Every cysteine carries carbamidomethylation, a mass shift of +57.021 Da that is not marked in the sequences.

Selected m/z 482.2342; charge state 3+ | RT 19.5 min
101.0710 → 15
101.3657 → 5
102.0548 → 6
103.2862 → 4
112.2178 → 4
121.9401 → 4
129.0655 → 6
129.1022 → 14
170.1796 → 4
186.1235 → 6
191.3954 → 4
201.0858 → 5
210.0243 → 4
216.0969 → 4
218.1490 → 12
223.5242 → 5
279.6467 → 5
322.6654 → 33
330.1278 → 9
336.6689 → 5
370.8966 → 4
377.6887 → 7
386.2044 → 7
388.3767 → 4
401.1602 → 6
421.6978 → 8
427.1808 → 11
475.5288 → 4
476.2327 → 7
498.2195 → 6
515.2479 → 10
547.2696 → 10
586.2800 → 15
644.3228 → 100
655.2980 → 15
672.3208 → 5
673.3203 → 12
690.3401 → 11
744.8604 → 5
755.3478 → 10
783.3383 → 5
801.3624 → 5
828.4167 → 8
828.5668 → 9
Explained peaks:
644.32 → y6+
322.67 → y6++
101.07 → imm Q
586.28 → b6+
655.30 → b7-H2O+
129.10 → y1-H2O+
218.15 → y2+
673.32 → b7+
427.18 → int PAEE
515.25 → b5+
755.35 → y7-NH3+
547.27 → y5+
330.13 → int AEE
421.70 → y8-NH3++
476.23 → y4+
377.69 → y7-H2O++
386.20 → b4+
102.05 → imm E
498.22 → b5-NH3+
186.12 → b2+
801.36 → b8+
201.09 → int AE
216.10 → int SQ
First choice: GKAEEASQPAEEAK
Estimated probability: 0.99
PTMs: none | Calculated mass: 1443.6842 Da | Precursor mass error: -2.3 ppm | Explained intensity: 74% | Backbone bonds with an ion: 9 of 13 | Measured neutral mass: 1443.681 Da | Residues the ladder does not order: G1-K2, A3-E4, A13-K14

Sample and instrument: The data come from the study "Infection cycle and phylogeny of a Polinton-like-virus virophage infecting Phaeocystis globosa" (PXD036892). The digesting enzyme was trypsin. Fragmentation type: HCD.